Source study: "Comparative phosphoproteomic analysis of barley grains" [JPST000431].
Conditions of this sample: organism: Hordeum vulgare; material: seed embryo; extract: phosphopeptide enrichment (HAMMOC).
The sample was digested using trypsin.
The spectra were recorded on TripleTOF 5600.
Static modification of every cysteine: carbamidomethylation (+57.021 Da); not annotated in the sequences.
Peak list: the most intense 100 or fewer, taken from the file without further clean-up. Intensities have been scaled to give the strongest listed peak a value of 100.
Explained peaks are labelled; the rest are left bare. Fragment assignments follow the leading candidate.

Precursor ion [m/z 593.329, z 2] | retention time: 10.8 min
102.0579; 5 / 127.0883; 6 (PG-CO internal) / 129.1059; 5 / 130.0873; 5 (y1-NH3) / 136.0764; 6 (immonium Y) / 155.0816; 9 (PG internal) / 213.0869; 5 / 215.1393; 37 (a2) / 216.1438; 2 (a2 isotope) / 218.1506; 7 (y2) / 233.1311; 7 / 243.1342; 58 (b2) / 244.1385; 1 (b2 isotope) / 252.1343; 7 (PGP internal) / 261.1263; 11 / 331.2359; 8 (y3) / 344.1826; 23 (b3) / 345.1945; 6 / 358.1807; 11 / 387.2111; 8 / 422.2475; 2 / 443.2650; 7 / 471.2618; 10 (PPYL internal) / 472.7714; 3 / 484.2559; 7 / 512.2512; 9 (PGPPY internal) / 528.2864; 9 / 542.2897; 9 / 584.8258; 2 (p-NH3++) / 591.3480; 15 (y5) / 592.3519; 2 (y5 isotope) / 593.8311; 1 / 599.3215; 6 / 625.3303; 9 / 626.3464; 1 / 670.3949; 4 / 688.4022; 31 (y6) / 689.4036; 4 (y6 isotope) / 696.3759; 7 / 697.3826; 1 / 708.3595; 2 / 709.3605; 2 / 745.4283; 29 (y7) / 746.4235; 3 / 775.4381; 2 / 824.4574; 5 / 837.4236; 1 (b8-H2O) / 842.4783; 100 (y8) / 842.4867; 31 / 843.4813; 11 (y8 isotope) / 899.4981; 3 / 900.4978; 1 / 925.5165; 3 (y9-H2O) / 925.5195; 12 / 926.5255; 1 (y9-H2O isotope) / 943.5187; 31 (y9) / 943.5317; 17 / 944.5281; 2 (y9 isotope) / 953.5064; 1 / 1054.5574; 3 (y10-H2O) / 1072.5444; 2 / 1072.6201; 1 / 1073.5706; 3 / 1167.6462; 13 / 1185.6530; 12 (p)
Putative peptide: IETPGPPYLAK (99%)
Elemental formula: C56H88N12O16 | Theoretical neutral mass: 1184.6441 Da | Matched intensity: 67% | Backbone bonds with an ion: 7 of 10 | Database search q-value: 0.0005